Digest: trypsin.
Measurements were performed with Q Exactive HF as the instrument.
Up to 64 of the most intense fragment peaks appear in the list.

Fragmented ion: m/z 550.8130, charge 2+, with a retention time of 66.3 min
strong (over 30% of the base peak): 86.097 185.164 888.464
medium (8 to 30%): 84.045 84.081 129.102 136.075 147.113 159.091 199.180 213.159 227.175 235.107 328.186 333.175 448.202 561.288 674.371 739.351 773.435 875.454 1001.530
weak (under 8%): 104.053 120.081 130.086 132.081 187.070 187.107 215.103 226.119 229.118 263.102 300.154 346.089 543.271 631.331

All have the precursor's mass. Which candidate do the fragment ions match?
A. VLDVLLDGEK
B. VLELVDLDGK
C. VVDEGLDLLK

Option: A; peptide: VLDVLLDGEK. Counting the matched b and y ions gives 9 for A, 3 for B and 1 for C.

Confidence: very high, 99%
Fragment annotation:
86.097  imm L/I
185.164  a2+
888.464  y8+
328.186  b3+
674.371  y6+
333.175  y3+
84.081  imm K-NH3
199.180  LL-CO internal
213.159  b2+
561.288  y5+
129.102  y1-H2O+
773.435  y7+
448.202  y4+
147.113  y1+
227.175  LL internal
84.045  imm E-H2O
187.107  DV-CO internal
543.271  y5-H2O+
229.118  LD internal
215.103  DV internal
187.070  GE internal
130.086  y1-NH3+